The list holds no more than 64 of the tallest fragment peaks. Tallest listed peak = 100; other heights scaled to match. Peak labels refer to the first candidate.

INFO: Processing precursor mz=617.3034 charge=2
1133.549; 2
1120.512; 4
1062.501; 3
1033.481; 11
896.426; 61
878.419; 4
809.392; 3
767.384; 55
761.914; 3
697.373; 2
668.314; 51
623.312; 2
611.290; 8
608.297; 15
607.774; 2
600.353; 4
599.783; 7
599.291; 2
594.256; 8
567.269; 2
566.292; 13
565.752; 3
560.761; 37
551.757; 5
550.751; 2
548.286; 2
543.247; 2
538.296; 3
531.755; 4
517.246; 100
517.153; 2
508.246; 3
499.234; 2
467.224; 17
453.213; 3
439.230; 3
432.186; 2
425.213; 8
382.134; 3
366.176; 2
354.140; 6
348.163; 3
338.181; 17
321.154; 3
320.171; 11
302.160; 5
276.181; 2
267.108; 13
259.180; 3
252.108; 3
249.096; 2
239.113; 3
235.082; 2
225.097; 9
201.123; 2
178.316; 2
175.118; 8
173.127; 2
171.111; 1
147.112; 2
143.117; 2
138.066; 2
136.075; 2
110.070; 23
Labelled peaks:
| m/z | ion |
|---|---|
| 110.070 | Imm-H |
| 136.075 | Imm-Y |
| 173.127 | a2 |
| 175.118 | y1 |
| 201.123 | b2 |
| 225.097 | internal SH |
| 239.113 | internal HE-28 |
| 249.096 | internal HE-18 |
| 267.108 | internal HE |
| 320.171 | b3-18 |
| 321.154 | y2-17 |
| 338.181 | b3 |
| 348.163 | internal HEV-18 |
| 354.140 | internal SHE |
| 366.176 | internal HEV |
| 425.213 | y3 |
| 439.230 | a4 |
| 467.224 | b4 |
| 517.246 | y8^2+ |
| 538.296 | a5 |
| 548.286 | b5-18 |
| 551.757 | y9-18^2+ |
| 560.761 | y9^2+ |
| 566.292 | b5 |
| 608.297 | precursor-18^2+ |
| 611.290 | y4 |
| 623.312 | b6 |
| 668.314 | y5 |
| 767.384 | y6 |
| 809.392 | b7 |
| 878.419 | b8-18 |
| 896.426 | b8 |
| 1033.481 | y8 |
| 1120.512 | y9 |
Interpretation: LSHEVGWSYR
Probability correct: 0.99
PTMs: none
Calculated mass: 1232.5938 Da
Mass error: -1.3 ppm
Backbone bonds with an ion: 9 of 9
Observed mass: 1232.592 Da
Order not shown by the fragments: none

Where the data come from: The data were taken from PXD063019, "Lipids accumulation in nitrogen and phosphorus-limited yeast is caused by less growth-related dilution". The study's record names Yarrowia lipolytica and Rhodotorula toruloides. The sample: strain: IFO0880; material: cells; method: label-free data-dependent acquisition, Orbitrap Fusion Lumos. Digestion of the proteins employed trypsin. Precursor fragmentation: HCD.